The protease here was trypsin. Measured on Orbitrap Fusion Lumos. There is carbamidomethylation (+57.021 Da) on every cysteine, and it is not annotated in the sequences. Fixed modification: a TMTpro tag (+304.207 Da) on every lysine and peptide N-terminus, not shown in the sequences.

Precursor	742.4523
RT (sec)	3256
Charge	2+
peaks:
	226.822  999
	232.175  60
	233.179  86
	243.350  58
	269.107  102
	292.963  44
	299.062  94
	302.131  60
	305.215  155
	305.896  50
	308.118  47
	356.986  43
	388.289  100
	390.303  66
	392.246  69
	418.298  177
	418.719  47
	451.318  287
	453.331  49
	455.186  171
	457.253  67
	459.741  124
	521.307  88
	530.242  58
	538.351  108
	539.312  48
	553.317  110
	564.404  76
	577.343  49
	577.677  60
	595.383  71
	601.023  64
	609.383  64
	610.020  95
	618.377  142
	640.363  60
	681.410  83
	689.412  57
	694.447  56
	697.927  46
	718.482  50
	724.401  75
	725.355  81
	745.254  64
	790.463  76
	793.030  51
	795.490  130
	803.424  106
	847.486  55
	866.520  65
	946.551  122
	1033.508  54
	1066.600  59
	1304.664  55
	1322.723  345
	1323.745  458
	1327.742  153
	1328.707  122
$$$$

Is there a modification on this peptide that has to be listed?
None.

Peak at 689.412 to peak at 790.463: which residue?
The separation is 101.051, consistent with threonine (T) at residue mass 101.048.

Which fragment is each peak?
451.318 -> y(1) +K | 538.351 -> y(2) +S | 694.447 -> y(4) +GV | 795.490 -> y(5) +T | 866.520 -> y(6) +A | 1066.600 -> y(8) +AE | 418.298 -> b(1) +L | 618.377 -> b(3) +AE | 689.412 -> b(4) +A | 790.463 -> b(5) +T | 847.486 -> b(6) +G | 946.551 -> b(7) +V | 390.303 -> a(1) | 302.131 -> internal-EAT | 305.215 -> cleaved tag

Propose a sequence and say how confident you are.
LAEATGVSK
Chance of being right: 99%

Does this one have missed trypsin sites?
It has none.

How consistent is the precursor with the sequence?
The calculated m/z equals 742.4524; accordingly, the error equals -0.2 ppm.

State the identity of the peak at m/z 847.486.
The peak at m/z 847.486 is assigned to b(6), which represents the first 6 residues (LAEATG), charge 1+.